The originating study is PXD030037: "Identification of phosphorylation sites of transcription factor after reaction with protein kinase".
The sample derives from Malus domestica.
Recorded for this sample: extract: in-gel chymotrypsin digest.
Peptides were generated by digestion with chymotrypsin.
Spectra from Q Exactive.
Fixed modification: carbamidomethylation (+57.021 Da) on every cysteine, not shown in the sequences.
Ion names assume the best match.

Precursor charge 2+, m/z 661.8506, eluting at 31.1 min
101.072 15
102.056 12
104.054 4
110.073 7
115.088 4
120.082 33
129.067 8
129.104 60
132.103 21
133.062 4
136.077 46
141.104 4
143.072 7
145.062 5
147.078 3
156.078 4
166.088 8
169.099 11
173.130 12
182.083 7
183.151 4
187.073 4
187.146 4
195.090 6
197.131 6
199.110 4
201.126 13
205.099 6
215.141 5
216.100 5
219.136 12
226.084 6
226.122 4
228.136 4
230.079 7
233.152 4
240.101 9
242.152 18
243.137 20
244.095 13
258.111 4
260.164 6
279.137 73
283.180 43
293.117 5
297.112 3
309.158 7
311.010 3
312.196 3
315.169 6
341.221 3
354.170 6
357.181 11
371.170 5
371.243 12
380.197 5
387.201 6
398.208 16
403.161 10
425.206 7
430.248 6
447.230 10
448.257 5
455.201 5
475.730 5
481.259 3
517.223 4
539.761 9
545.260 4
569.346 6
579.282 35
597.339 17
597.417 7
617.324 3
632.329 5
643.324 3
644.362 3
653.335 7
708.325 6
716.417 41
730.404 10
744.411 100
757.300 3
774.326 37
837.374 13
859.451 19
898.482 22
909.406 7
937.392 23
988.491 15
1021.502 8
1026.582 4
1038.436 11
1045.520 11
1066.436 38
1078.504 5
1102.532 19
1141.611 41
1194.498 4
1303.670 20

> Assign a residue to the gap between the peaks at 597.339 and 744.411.
The gap comes to 147.072. The residue that fits is phenylalanine (F), residue mass 147.068.

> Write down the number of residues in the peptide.
It contains 11 residues.

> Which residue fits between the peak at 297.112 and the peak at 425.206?
Gap of 128.094 observed, consistent with residue mass 128.095 for lysine (K).

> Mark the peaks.
m/z 102.056: imm E
m/z 120.082: imm F
m/z 136.077: imm Y
m/z 182.083: y1
m/z 283.180: internal PGK
m/z 297.112: y2
m/z 387.201: b3
m/z 398.208: internal PGKD
m/z 425.206: y3
m/z 430.248: internal FPGK
m/z 569.346: a5
m/z 579.282: y5
m/z 597.339: b5
m/z 653.335: prec-NH3²⁺
m/z 716.417: a6
m/z 744.411: b6
m/z 898.482: b8
m/z 1026.582: b9
m/z 1141.611: b10

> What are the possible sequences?
1. TREPLFPGKDY, 99%

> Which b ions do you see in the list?
b3, b5, b6, b8, b9 and b10.

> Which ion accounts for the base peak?
Assignment for m/z 744.411: b6, i.e. the first 6 residues (TREPLF), charge 1+.